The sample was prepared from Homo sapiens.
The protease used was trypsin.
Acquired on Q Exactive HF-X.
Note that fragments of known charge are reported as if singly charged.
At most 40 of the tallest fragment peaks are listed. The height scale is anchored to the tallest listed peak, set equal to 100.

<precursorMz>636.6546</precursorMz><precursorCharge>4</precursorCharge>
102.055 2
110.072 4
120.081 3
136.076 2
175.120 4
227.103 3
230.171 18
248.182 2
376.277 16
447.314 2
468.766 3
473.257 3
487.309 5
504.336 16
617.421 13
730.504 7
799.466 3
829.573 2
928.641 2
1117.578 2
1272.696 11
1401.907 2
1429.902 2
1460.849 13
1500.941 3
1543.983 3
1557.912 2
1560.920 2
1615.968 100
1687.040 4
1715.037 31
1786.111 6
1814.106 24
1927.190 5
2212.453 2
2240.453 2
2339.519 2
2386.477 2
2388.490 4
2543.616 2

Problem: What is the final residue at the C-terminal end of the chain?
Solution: Lysine (K)

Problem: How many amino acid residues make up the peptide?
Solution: A total of 14 residues.

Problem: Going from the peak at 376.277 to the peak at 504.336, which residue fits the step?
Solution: Gap 128.059: glutamine (Q), residue mass 128.059.

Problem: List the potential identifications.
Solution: [TMT6plex]-QDK[TMT6plex]EK[TMT6plex]IADVVLLQK[TMT6plex], 99%

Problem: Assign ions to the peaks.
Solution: 102.055 -> immonium E, 230.171 -> intact tag, 376.277 -> y(1)+, 473.257 -> b(2)+, 487.309 -> y(2)-NH3+, 504.336 -> y(2)+, 617.421 -> y(3)+, 730.504 -> y(4)+, 829.573 -> y(5)+, 928.641 -> y(6)+, 1401.907 -> a(6)+, 1429.902 -> b(6)+, 1500.941 -> b(7)+, 1615.968 -> b(8)+, 1687.040 -> a(9)+, 1715.037 -> b(9)+, 1786.111 -> a(10)+, 1814.106 -> b(10)+, 1927.190 -> b(11)+, 2543.616 -> prec+

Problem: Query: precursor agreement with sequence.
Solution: The error is +0.9 ppm relative to the theoretical m/z of 636.6540.